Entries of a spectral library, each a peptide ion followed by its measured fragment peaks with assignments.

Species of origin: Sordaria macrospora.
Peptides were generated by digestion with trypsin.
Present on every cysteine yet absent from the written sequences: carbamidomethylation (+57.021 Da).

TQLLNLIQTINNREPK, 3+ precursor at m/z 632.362
1. 141.102;95
2. 143.081;165
3. 147.113;109 [y1]
4. 159.092;200
5. 159.113;200
6. 169.097;182
7. 175.118;111
8. 187.108;118 [y3++]
9. 195.076;229
10. 199.180;71
11. 200.139;108
12. 212.103;255 [b2-H2O]
13. 213.086;49 [b2-NH3]
14. 215.139;105
15. 215.624;86
16. 217.098;73
17. 219.134;128
18. 228.134;242
19. 230.114;743 [b2]
20. 234.145;119
21. 240.134;120
22. 244.166;206 [y2]
23. 303.177;139
24. 311.173;75
25. 341.219;256 [internal LLN]
26. 343.197;133 [b3]
27. 347.227;67
28. 352.078;64
29. 413.215;64
30. 430.241;999
31. 454.301;89 [internal LLNL]
32. 458.298;129
33. 501.279;330
34. 529.331;52
35. 547.314;162
36. 550.297;51 [y9++]
37. 565.329;133
38. 606.838;130 [y10++]
39. 614.361;52
40. 662.325;158
41. 663.379;78 [y11++]
42. 694.353;185
43. 720.403;300 [y12++]
44. 728.401;108
45. 736.283;102
46. 757.392;140 [y6]
47. 773.398;210
48. 776.944;296 [y13++]
49. 777.426;94
50. 833.484;475 [y14++]
51. 841.406;159
52. 857.428;140
53. 870.467;113 [y7]
54. 912.443;118
55. 971.521;265 [y8]
56. 1047.439;55
57. 1052.447;251
58. 1082.555;147 [y9-NH3]
59. 1099.583;470 [y9]
60. 1108.066;49
61. 1116.447;494
62. 1212.658;158 [y10]
63. 1309.728;59
64. 1422.776;97 [y12-NH3]
Est. probability: 99%

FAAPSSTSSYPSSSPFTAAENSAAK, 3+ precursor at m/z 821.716
1. 185.092;120 [internal PS]
2. 191.118;109 [a2]
3. 196.545;30
4. 196.567;19
5. 217.134;171 [internal PF-CO]
6. 218.150;29 [y2]
7. 219.113;257 [b2]
8. 236.103;106
9. 245.128;132 [internal PF]
10. 254.113;99 [internal PSS-H2O]
11. 272.125;41 [internal PSS]
12. 289.186;38 [y3]
13. 290.149;92 [b3]
14. 323.135;23
15. 328.166;60 [internal PFT-H2O]
16. 337.152;33
17. 341.146;111
18. 346.176;58 [internal PFT]
19. 355.162;36
20. 359.158;33 [internal PSSS]
21. 373.177;31
22. 376.220;47 [y4]
23. 442.195;35
24. 490.263;88 [y5]
25. 511.216;23
26. 529.226;21
27. 561.267;20 [b6]
28. 609.267;18
29. 619.301;112 [y6]
30. 656.269;23
31. 674.275;91
32. 682.301;18
33. 686.317;20
34. 690.341;357 [y7]
35. 692.291;62
36. 710.299;57
37. 731.330;22 [b8-H2O]
38. 733.350;23
39. 761.378;331 [y8]
40. 763.330;37
41. 800.352;75
42. 818.368;97 [b9-H2O]
43. 836.366;17
44. 844.409;19 [y9-H2O]
45. 845.400;17 [y9-NH3]
46. 846.390;19
47. 862.426;487 [y9]
48. 963.406;60
49. 981.433;93 [b10-H2O]
50. 982.418;62
51. 999.441;179 [b10]
52. 1009.493;197 [y10]
53. 1050.437;29
54. 1088.526;125 [y11-H2O]
55. 1106.546;999 [y11]
56. 1193.557;54
57. 1194.573;56
58. 1280.596;97
59. 1367.628;44
60. 1428.642;21
61. 1446.667;31
62. 1464.696;221 [y15]
63. 2005.814;18
64. 2308.723;20
Est. probability: 99%

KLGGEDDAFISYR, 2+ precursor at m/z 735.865
1. 110.070;23
2. 120.081;35 [imm. F]
3. 129.102;550
4. 136.076;26 [imm. Y]
5. 141.103;31
6. 147.113;12
7. 169.097;18
8. 175.119;99 [y1]
9. 186.123;88
10. 197.164;56
11. 201.088;33
12. 214.118;41
13. 214.191;11 [a2]
14. 221.129;39
15. 224.176;45 [b2-H2O]
16. 225.160;30 [b2-NH3]
17. 242.186;62 [b2]
18. 299.207;19 [b3]
19. 301.789;20
20. 321.156;16 [y2-NH3]
21. 328.162;12
22. 338.183;11 [y2]
23. 387.199;46
24. 425.215;90 [y3]
25. 485.271;12 [b5]
26. 538.300;39 [y4]
27. 600.300;48 [b6]
28. 685.364;50 [y5]
29. 715.328;51 [b7]
30. 726.866;26 [parent-H2O++]
31. 727.346;45 [parent-NH3++]
32. 756.406;237 [y6]
33. 757.398;14
34. 805.334;13
35. 871.433;167 [y7]
36. 920.484;16
37. 933.430;35 [b9]
38. 940.300;13
39. 986.464;121 [y8]
40. 997.328;70
41. 1018.532;12
42. 1046.512;29 [b10]
43. 1115.504;62 [y9]
44. 1133.537;13 [b11]
45. 1144.395;44
46. 1172.524;108 [y10]
47. 1211.534;17 [y11-H2O]
48. 1229.542;999 [y11]
49. 1241.405;11
50. 1258.432;74
51. 1324.588;11
52. 1342.628;451 [y12]
53. 1352.592;22
Est. probability: 99%

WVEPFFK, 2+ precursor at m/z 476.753
1. 70.064;453 [imm. P]
2. 72.081;318 [imm. V]
3. 72.920;29
4. 74.061;67
5. 74.559;25
6. 75.168;26
7. 82.325;32
8. 82.357;27
9. 84.045;38 [imm. E-H2O]
10. 84.082;186 [imm. K-NH3]
11. 86.097;999
12. 104.053;37
13. 110.072;50
14. 120.081;367 [imm. F]
15. 126.448;28
16. 126.471;34
17. 129.102;181 [y1-H2O]
18. 130.066;101
19. 130.087;114 [y1-NH3]
20. 132.081;223
21. 136.076;105
22. 147.113;176 [y1]
23. 157.133;40
24. 159.092;504 [imm. W]
25. 170.060;602
26. 173.129;40
27. 175.119;140
28. 185.127;35
29. 187.087;66
30. 187.106;27
31. 187.143;109
32. 199.180;232
33. 201.122;35
34. 213.138;58
35. 215.138;31
36. 217.135;56 [internal PF-CO]
37. 227.176;156
38. 241.133;311
39. 245.129;110 [internal PF]
40. 253.096;29
41. 258.161;516 [a2]
42. 267.149;57
43. 269.128;96
44. 276.170;40 [y2-H2O]
45. 294.181;216 [y2]
46. 301.789;105
47. 301.832;275
48. 328.166;32
49. 371.244;73
50. 392.194;38 [internal PFF]
51. 400.257;138
52. 441.249;44 [y3]
53. 468.235;45 [parent-NH3++]
54. 538.301;475 [y4]
55. 542.330;69
56. 579.158;49
57. 596.284;55
58. 620.328;42
59. 649.334;311 [y5-H2O]
60. 667.342;135 [y5]
61. 681.416;58
62. 726.445;75
63. 766.406;211 [y6]
64. 782.177;46
Est. probability: 90%

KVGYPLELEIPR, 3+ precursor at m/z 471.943
1. 102.052;142
2. 110.071;98
3. 115.087;54
4. 120.081;161
5. 129.102;200
6. 136.075;126 [imm. Y]
7. 136.589;31 [y2++]
8. 147.113;60
9. 157.133;31
10. 158.092;32 [y1-NH3]
11. 175.119;249 [y1]
12. 181.133;29
13. 183.149;108
14. 185.128;28
15. 185.164;75
16. 193.097;45
17. 197.129;102
18. 197.164;76
19. 212.139;41
20. 215.139;168 [internal LE-CO]
21. 217.133;34
22. 225.122;53 [internal LE-H2O]
23. 233.165;48
24. 243.134;186 [internal LE]
25. 247.143;28
26. 255.145;326 [y2-NH3]
27. 272.171;519 [y2]
28. 273.157;69 [b5++]
29. 301.838;26
30. 314.195;36 [y5++]
31. 318.144;45 [internal GYP]
32. 340.187;163 [internal PLE]
33. 354.167;28 [internal ELE-H2O]
34. 372.177;37 [internal ELE]
35. 385.255;631 [y3]
36. 397.349;31
37. 402.224;34
38. 420.259;110 [a4]
39. 421.279;92
40. 431.228;26 [b4-NH3]
41. 448.255;999 [b4]
42. 453.267;30 [internal PLEL]
43. 496.285;111 [y4-H2O]
44. 514.298;959 [y4]
45. 514.378;28
46. 517.312;79 [a5]
47. 530.327;32
48. 545.307;371 [b5]
49. 560.269;33
50. 618.365;34
51. 627.382;983 [y5]
52. 630.392;101 [a6]
53. 658.392;431 [b6]
54. 682.357;32
55. 729.434;30
56. 738.411;279 [y6-H2O]
57. 740.448;28
58. 756.423;753 [y6]
59. 759.428;49
60. 787.432;478 [b7]
61. 869.507;54 [y7]
62. 900.501;30
63. 936.470;34
64. 1303.721;31
Est. probability: 99%